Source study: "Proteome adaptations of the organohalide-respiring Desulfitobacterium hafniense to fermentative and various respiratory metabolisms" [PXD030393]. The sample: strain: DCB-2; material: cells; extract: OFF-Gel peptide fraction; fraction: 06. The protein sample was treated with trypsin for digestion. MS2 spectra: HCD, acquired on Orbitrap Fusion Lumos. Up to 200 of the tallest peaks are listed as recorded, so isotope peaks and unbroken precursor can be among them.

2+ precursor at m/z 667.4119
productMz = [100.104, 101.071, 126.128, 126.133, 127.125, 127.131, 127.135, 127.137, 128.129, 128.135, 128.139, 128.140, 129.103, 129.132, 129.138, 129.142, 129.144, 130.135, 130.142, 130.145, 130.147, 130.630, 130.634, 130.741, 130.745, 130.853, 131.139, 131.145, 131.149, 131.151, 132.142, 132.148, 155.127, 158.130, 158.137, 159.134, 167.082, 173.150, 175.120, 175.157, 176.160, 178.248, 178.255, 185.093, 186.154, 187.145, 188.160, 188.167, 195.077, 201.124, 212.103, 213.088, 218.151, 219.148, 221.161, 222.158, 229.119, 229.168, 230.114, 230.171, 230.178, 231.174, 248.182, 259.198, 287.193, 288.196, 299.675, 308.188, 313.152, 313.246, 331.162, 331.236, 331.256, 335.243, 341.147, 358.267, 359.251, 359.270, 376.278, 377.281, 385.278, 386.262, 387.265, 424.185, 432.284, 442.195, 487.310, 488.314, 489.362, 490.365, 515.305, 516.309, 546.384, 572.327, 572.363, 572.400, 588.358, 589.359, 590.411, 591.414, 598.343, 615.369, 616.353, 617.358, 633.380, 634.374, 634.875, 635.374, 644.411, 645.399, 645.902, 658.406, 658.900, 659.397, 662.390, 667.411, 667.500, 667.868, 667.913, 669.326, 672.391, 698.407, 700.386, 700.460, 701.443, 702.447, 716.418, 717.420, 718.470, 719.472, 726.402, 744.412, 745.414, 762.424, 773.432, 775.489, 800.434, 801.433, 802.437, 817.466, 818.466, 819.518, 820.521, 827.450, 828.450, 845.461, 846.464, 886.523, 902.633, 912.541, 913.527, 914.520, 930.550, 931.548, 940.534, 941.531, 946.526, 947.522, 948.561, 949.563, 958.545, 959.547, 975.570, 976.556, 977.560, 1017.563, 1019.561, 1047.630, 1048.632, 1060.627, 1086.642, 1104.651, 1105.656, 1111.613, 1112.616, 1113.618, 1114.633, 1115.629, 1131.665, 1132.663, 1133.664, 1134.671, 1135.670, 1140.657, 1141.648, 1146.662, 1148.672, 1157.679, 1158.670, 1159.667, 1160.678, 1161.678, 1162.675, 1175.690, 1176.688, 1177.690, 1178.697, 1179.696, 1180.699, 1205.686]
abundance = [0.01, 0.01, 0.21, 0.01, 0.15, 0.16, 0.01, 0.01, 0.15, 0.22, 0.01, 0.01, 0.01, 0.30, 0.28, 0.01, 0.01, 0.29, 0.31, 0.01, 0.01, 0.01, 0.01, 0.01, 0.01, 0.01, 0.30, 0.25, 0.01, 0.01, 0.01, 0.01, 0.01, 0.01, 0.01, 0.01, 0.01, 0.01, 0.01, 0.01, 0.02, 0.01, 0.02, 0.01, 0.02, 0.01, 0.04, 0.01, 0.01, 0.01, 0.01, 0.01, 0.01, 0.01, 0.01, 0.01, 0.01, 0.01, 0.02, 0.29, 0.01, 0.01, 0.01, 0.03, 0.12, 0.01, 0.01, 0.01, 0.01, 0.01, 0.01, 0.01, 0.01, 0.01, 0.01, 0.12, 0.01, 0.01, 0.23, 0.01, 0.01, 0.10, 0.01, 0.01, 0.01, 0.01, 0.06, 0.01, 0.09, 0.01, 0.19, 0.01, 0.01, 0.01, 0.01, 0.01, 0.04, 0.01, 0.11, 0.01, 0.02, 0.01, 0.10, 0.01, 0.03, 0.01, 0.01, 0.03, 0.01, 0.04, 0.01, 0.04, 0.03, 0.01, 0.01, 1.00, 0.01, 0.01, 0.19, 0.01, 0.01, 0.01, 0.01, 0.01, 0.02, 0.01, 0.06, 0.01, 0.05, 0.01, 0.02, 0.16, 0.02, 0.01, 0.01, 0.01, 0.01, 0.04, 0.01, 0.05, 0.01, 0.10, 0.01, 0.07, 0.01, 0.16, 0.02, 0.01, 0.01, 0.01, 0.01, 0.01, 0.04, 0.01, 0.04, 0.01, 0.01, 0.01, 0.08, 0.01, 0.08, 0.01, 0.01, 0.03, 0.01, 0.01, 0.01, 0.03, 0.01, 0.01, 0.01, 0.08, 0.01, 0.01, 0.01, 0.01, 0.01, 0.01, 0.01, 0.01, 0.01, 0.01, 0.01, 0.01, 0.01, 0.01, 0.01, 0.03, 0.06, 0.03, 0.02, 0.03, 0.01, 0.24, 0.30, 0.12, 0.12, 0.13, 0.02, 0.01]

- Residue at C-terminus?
  Lysine, K.

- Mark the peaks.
  376.28 → y1+ +K[TMT6plex]
489.36 → y2+ +I
590.41 → y3+ +T
718.47 → y4+ +Q
819.52 → y5+ +T
948.56 → y6+ +E
1047.63 → y7+ +V
287.19 → b1+ +[TMT6plex]-G
386.26 → b2+ +V
515.31 → b3+ +E
616.35 → b4+ +T
744.41 → b5+ +Q
845.46 → b6+ +T
958.55 → b7+ +I
359.25 → y1-NH3+
572.40 → y3-H2O+
700.46 → y4-H2O+
701.44 → y4-NH3+
930.55 → y6-H2O+
598.34 → b4-H2O+
726.40 → b5-H2O+
827.45 → b6-H2O+
940.53 → b7-H2O+
259.20 → a1+
358.27 → a2+
487.31 → a3+
588.36 → a4+
716.42 → a5+
817.47 → a6+
658.41 → p-H2O++
667.41 → p++
201.12 → int. VE-CO
212.10 → int. TQ-H2O
229.12 → int. VE
230.11 → int. TQ
313.15 → int. TQT-H2O
331.16 → int. TQT
101.07 → imm Q
230.17 → cleaved tag
126.13 → reporter ion
126.13 → reporter ion
127.13 → reporter ion
127.13 → reporter ion
127.14 → reporter ion
127.14 → reporter ion
128.13 → reporter ion
128.14 → reporter ion
128.14 → reporter ion
128.14 → reporter ion
129.13 → reporter ion
129.14 → reporter ion
129.14 → reporter ion
129.14 → reporter ion
130.14 → reporter ion
130.14 → reporter ion
130.15 → reporter ion
130.15 → reporter ion
131.14 → reporter ion
131.15 → reporter ion
131.15 → reporter ion
131.15 → reporter ion
231.17 → cleaved tag isotope
288.20 → b1+ isotope
359.27 → a2+ isotope
377.28 → y1+ isotope
387.27 → b2+ isotope
488.31 → a3+ isotope
490.37 → y2+ isotope
516.31 → b3+ isotope
589.36 → a4+ isotope
591.41 → y3+ isotope
617.36 → b4+ isotope
667.91 → p++ isotope
702.45 → y4-NH3+ isotope
717.42 → a5+ isotope
719.47 → y4+ isotope
745.41 → b5+ isotope
818.47 → a6+ isotope
820.52 → y5+ isotope
828.45 → b6-H2O+ isotope
846.46 → b6+ isotope
931.55 → y6-H2O+ isotope
941.53 → b7-H2O+ isotope
949.56 → y6+ isotope
959.55 → b7+ isotope
1048.63 → y7+ isotope

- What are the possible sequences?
  [TMT6plex]-GVETQTIK[TMT6plex]
Estimated probability: 99%